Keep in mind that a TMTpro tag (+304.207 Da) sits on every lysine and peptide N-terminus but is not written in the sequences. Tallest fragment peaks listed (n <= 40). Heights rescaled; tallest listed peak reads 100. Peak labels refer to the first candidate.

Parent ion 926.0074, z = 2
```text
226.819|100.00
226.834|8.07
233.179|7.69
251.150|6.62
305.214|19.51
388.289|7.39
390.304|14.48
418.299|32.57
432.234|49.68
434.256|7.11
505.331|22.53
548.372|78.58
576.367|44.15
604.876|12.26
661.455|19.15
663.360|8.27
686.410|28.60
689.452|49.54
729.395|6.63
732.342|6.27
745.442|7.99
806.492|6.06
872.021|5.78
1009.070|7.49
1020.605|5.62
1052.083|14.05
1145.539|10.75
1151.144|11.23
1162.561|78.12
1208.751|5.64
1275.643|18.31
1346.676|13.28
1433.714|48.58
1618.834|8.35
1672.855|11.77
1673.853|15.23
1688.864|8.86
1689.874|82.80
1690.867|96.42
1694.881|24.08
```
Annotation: 432.234 y3, 732.342 y6, 1162.561 y10, 1275.643 y11, 1346.676 y12, 1433.714 y13, 418.299 b1, 505.331 b2, 576.367 b3, 689.452 b4, 1020.605 b7, 1145.539 y10-NH3, 390.304 a1, 548.372 a3, 661.455 a4, 305.214 tag ion
Sequence: LSALPSFVQGDAWR
ID confidence: 99%
PTMs: only the fixed ones; Chemical formula: C79[13C]7H132N20[15N]2O23; Intensity explained: 51%; Bonds covered: 7 of 13; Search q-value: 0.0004; Order not fixed by the main ion series: P5-F7, Q9-D11, A12-R14

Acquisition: Digestion was done with trypsin. Instrument: Orbitrap Fusion Lumos.